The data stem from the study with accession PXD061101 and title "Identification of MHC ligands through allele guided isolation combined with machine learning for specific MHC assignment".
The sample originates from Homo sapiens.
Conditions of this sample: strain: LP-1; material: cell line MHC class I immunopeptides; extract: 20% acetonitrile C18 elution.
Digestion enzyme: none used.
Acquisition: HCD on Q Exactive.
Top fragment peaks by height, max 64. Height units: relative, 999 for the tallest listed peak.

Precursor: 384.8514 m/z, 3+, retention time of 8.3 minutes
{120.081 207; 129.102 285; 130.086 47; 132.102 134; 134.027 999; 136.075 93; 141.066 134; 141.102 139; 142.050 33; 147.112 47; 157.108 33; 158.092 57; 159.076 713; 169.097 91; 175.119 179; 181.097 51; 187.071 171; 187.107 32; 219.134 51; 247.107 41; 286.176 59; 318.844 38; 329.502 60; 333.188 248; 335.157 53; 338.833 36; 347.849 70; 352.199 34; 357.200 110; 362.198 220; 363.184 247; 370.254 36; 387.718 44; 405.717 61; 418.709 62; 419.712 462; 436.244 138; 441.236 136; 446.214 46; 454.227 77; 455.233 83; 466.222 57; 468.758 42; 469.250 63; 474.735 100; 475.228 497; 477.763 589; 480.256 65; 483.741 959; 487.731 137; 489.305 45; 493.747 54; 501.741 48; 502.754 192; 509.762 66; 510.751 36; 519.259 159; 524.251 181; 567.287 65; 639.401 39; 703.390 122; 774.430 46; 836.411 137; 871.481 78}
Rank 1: DAQDRSFGTR
Estimated confidence: very high, 99%
Modified residues: none
Chemical formula: C46H73N17O18
Share of listed intensity explained: 43%
Backbone bonds with an ion: 8 of 9
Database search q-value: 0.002
Protein: 182 kDa tankyrase-1-binding protein (TNKS1BP1, Q9C0C2)
Organism: Homo sapiens
Measured neutral mass: 1151.532 Da
Order not fixed by the main ion series: G8-T9
Ion assignments: imm F at 120.081, y1-H2O at 157.108, y1-NH3 at 158.092, a2 at 159.076, y1 at 175.119, b2 at 187.071, y3 at 333.188, y6++ at 362.198, y7++ at 419.712, y8-H2O++ at 474.735, y8-NH3++ at 475.228, y4 at 480.256, y8++ at 483.741, y9-NH3++ at 510.751, y9++ at 519.259, y5 at 567.287